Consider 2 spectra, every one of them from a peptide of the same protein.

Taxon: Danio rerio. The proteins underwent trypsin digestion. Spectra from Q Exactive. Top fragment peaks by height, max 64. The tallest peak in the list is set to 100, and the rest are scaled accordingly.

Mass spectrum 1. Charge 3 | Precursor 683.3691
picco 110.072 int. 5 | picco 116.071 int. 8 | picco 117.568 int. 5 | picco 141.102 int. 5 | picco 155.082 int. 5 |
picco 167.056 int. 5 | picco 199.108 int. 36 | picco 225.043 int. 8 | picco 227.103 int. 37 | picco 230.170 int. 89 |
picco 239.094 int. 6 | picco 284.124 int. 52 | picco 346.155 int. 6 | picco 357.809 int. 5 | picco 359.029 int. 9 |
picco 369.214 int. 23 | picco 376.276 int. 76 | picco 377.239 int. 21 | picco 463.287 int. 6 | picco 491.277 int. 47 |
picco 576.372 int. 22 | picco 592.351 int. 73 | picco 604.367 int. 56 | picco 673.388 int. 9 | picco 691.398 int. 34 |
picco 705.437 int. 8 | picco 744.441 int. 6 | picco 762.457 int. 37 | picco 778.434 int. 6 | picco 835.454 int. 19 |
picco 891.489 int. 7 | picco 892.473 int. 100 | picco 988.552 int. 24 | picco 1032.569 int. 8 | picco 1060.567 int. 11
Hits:
  [+229.1629]-FNISSGGPAPEGITDK[+229.1629] (prob. 0.99)
Peak identities:
155.082	internal-GP
199.108	internal-PE-CO
227.103	internal-PE
230.170	tag ion
284.124	internal-PEG
376.276	y1
377.239	b1
463.287	a2
491.277	b2
576.372	a3
592.351	y3
604.367	b3
673.388	b4-H2O
691.398	b4
705.437	y4
744.441	y5-H2O
762.457	y5
778.434	b5
835.454	b6
892.473	b7
988.552	y7
1032.569	a9
1060.567	b9

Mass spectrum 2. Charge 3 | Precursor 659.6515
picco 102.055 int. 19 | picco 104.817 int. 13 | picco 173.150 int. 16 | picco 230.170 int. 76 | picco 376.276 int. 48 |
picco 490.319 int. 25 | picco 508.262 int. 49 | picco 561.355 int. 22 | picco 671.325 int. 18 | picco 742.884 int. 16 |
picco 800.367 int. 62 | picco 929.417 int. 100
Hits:
  [+229.1629]-YDYEEVDSDAANK[+229.1629] (prob. 0.99)
Peak identities:
102.055	E immonium
230.170	tag ion
376.276	y1
490.319	y2
508.262	b2
561.355	y3
671.325	b3
800.367	b4
929.417	b5

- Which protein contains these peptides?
  Phosphoglucomutase-1 (pgm1, Q7SXW7).

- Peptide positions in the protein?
  FNISSGGPAPEGITDK (131-146), YDYEEVDSDAANK (427-439).

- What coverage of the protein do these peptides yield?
  Of the 561 residues in the protein, the peptides cover 29, or 5%.